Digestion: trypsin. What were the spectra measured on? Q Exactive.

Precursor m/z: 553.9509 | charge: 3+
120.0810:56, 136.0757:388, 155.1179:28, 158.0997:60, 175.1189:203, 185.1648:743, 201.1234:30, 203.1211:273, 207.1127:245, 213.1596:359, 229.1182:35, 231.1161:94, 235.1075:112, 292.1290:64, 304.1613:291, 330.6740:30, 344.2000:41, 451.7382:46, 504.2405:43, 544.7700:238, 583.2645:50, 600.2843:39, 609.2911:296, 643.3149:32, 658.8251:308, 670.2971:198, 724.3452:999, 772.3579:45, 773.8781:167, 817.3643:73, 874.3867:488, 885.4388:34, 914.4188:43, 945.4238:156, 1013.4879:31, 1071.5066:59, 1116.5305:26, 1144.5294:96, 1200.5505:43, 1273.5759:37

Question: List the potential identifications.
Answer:
1) LVMVEGELERAEER [high, 99%]

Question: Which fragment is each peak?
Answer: [(175.12, "y1"), (304.16, "y2"), (504.24, "y4"), (330.67, "y5^2"), (451.74, "y7^2"), (544.77, "y9^2"), (609.29, "y10^2"), (658.83, "y11^2"), (724.35, "y12^2"), (773.88, "y13^2"), (213.16, "b2"), (344.20, "b3"), (643.31, "y5-NH3"), (772.36, "y6-NH3"), (885.44, "y7-NH3"), (1071.51, "y9-NH3"), (1200.55, "y10-NH3"), (600.28, "y10-H2O^2"), (185.16, "a2"), (201.12, "VE-CO internal"), (203.12, "VM-CO internal"), (229.12, "VE internal"), (231.12, "VM internal")]
Further peaks fit a co-eluting peptide: YAGFSTC[+57.0215]FR (2+, m/z 554.75): b2 235.11, b3 292.13, y4 583.26, y5 670.30, y6 817.36, y7 874.39, y8 945.42